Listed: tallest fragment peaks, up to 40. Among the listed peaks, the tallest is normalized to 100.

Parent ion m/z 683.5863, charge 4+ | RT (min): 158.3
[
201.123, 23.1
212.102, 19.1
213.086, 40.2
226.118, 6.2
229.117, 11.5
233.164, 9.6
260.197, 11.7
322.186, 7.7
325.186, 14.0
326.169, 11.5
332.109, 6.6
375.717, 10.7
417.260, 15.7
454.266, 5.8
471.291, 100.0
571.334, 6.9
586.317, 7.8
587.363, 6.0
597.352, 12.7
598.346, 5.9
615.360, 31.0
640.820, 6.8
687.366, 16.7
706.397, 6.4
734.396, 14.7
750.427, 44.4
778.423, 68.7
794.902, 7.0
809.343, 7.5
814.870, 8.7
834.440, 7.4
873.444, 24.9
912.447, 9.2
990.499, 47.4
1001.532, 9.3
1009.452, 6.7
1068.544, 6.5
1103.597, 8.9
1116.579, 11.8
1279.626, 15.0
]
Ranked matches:
1. FLRPTYPDLC[+45.9877]SIYDKWTDPNLK, secure, 99%
PTMs: methylthio (MMTS) blocking on C10
Theoretical neutral mass: 2730.3186 Da
Precursor mass error: -0.9 ppm
Matched intensity: 83%
Cleavages seen: 13 of 21
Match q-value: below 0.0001
Protein: 26S proteasome regulatory subunit RPN1 (RPN1, P38764)
Residues: 91-112
Taxon: Saccharomyces cerevisiae
Order not shown by the fragments: F1-R3, P4-T5, P7-D8, C10-I12, P19-N20, L21-K22
Interpreted peaks: SI internal 201.123; PN internal 212.102; PD internal 213.086; DL internal 229.117; a2 233.164; y2 260.197; PNL internal 325.186; PDL internal 326.169; b3 417.260; y4-17 454.266; y4 471.291; y5 586.317; a5 587.363; b5-18 597.352; b5 615.360; y6 687.366; a6 750.427; b6 778.423; y13^2 814.870; y7 873.444; b8 990.499; y8 1001.532; b9 1103.597; y9 1116.579; y10 1279.626

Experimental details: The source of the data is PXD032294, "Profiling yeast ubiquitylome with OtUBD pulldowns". The material is from Saccharomyces cerevisiae. The sample: material: whole cell lysate, affinity pulldown eluate; medium: YPD; time: mid-exponential phase. The proteins were cleaved with trypsin. Recorded on Q Exactive.